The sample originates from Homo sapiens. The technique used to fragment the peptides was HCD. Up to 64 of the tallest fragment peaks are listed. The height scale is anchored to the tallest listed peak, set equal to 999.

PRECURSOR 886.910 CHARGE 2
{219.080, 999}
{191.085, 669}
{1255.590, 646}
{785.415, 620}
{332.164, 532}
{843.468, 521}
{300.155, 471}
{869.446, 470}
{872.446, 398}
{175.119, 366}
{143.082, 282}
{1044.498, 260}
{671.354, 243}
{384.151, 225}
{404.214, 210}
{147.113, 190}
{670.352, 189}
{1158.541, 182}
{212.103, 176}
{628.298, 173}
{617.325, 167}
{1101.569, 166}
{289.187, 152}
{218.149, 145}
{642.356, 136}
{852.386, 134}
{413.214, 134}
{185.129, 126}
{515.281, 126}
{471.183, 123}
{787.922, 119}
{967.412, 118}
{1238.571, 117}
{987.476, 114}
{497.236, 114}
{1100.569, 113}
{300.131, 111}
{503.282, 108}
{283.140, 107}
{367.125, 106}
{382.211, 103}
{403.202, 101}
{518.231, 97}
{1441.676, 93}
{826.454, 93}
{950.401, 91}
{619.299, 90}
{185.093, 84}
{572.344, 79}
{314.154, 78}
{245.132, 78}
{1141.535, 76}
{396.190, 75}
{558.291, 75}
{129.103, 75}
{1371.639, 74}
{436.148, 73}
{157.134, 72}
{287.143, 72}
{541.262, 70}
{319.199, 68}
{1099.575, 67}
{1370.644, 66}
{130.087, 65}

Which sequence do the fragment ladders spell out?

From precursor m/z 886.910 and charge 2+, the neutral mass comes to 1771.805 Da.

Here is the y series, read from the C-terminus and starting from water plus a proton (19.018):
y1 147.113: +128.095 = K
y2 218.149: +71.036 = A
y3 289.187: +71.038 = A
y4 404.214: +115.027 = D
y5 503.282: +99.068 = V
y6 617.325: +114.043 = N
y8 785.415: +168.090 = perhaps A + P (order unknown)
y9 872.446: +87.031 = S
y10 987.476: +115.030 = D
y11 1044.498: +57.022 = G
y12 1158.541: +114.043 = N
y13 1255.590: +97.049 = P
Remainder from the last y ion to MH+: 517.22 = an unread stretch

From a start of one proton (1.007), the b ions read from the N-terminal end:
b2 219.080: +218.073 = perhaps A + M(+15.99), or M + S (order unknown)
b3 332.164: +113.084 = L/I
b4 403.202: +71.038 = A
b5 518.231: +115.029 = D

Together the steps give {218.073}LADPNGDS{168.090}NVDAAK, with each open stretch written as its mass. I and L are not distinguished.

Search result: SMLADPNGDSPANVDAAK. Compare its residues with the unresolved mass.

Gap 218.073 -> SM (218.073)
Gap 168.090 -> PA (168.090)
The peptide's calculated mass is 1771.805 Da.

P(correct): 99%
Interpreted peaks:
147.113  y1
218.149  y2
289.187  y3
404.214  y4
503.282  y5
617.325  y6
785.415  y8
872.446  y9
987.476  y10
1044.498  y11
1158.541  y12
1255.590  y13
628.298  y13++
219.080  b2
332.164  b3
403.202  b4
518.231  b5
129.103  y1-H2O
130.087  y1-NH3
670.352  y7-H2O
1238.571  y13-NH3
619.299  y13-H2O++
314.154  b3-H2O
191.085  a2
143.082  int. AA
157.134  int. LA-CO
185.093  int. SP
185.129  int. LA
212.103  int. PN
245.132  int. ML
283.140  int. PAN
300.155  int. LAD
382.211  int. PANV
384.151  int. DPNG
471.183  int. PNGDS
497.236  int. PANVD